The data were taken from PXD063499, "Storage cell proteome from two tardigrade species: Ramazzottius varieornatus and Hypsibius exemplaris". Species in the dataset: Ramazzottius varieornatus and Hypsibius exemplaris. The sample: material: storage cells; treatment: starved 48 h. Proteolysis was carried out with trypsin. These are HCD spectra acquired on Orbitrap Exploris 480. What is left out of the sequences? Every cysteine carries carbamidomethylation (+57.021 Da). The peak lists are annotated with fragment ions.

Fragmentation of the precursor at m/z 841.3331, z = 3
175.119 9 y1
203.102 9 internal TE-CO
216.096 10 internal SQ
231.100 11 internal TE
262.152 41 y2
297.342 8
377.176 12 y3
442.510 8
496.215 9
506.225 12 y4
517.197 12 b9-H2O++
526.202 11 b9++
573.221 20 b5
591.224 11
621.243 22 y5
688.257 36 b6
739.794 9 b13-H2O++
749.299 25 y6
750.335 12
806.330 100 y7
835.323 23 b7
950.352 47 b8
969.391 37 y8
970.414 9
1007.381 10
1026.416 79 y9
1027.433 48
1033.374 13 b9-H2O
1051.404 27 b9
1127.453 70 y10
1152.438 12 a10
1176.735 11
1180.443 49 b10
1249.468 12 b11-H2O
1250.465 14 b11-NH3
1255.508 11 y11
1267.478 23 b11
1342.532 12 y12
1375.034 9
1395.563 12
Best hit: GRDEDDFDTESQTGYGQDEDSR
Estimated probability: 99%
Close rivals: none
Calculated mass: 2520.9749 Da
Share of listed intensity explained: 84%
Bond coverage: 17 of 21
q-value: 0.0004
From protein: Uncharacterized protein (BV898_10876, A0A1W0WID1)
Species: Hypsibius exemplaris
Measured neutral mass: 2520.977 Da